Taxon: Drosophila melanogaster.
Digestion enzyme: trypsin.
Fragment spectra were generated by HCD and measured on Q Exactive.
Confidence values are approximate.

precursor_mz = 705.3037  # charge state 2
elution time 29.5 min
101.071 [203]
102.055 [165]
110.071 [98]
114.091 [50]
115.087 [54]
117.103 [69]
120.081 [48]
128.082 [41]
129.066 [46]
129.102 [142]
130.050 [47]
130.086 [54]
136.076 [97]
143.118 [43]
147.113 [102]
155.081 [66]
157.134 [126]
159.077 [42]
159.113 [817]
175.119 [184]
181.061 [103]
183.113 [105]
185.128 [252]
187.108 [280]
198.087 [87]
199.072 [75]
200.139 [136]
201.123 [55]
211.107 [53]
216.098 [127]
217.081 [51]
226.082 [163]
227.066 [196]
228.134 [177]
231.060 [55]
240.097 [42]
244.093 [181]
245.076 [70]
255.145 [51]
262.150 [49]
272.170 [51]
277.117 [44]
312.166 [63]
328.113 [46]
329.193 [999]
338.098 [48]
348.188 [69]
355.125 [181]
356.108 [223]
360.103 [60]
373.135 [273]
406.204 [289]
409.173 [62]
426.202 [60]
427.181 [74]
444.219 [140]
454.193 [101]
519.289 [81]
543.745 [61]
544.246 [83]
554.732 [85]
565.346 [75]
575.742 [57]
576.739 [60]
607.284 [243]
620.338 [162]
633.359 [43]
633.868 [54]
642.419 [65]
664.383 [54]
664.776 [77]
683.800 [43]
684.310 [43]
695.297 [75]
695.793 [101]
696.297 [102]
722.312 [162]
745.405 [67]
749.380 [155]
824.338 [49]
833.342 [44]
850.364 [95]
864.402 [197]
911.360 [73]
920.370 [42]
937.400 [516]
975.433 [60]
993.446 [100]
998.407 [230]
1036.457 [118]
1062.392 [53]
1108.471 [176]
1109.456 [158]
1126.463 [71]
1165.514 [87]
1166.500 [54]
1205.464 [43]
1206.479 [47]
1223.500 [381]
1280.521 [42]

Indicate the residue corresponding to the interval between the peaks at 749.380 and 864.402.
Peak-to-peak difference 115.022; matches aspartate (D), residue mass 115.027.

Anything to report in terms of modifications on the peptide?
No, none to report.

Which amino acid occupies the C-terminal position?
It is arginine (R).

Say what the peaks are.
- E immonium, 102.06
- a2, 159.11
- y1, 175.12
- b2, 187.11
- y2, 262.15
- int DDE, 360.10
- y4, 406.20
- y5, 519.29
- y10^2, 554.73
- y6, 620.34
- prec-H2O^2, 696.30
- y7, 749.38
- y8, 864.40
- y9-H2O, 975.43
- y9, 993.45
- y10, 1108.47
- y11-NH3, 1206.48
- y11, 1223.50

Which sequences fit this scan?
{"SVDDEDETIGSSR": "99%"}

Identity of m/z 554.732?
The peak at m/z 554.732 is y10^2: the last 10 residues (DEDETIGSSR), charge 2+.